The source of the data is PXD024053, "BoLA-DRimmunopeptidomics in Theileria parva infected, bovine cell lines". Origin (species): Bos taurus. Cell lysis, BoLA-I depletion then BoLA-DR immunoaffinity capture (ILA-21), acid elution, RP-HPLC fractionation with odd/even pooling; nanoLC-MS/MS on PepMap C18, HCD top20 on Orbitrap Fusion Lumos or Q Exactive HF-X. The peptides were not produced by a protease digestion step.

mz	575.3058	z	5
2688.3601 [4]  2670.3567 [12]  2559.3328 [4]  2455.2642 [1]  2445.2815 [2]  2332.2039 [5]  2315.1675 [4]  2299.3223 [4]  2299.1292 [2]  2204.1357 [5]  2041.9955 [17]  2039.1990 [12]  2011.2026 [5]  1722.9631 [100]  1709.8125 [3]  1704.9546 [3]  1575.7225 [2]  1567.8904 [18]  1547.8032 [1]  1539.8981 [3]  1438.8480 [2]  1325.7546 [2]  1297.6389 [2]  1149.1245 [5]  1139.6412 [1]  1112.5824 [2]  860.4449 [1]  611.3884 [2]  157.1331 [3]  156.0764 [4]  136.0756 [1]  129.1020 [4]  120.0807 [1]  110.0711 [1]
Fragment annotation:
* 1547.8032 = y12
* 2204.1357 = y17
* 2332.2039 = y18
* 2445.2815 = y19
* 2559.3328 = y20
* 2688.3601 = y21
* 2315.1675 = y18-NH3
* 2670.3567 = y21-H2O
* 157.1331 = a2
* 136.0756 = Y immonium
Proposed peptide: AIENIQNEWKVYVKKPLDREERD (probable, 90%)
Formula: C127H202N36O40; Bond coverage: 6 of 22; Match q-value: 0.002; Observed mass: 2871.493 Da; Residues the ladder does not order: A1-I2, N7-V11, Y12-D23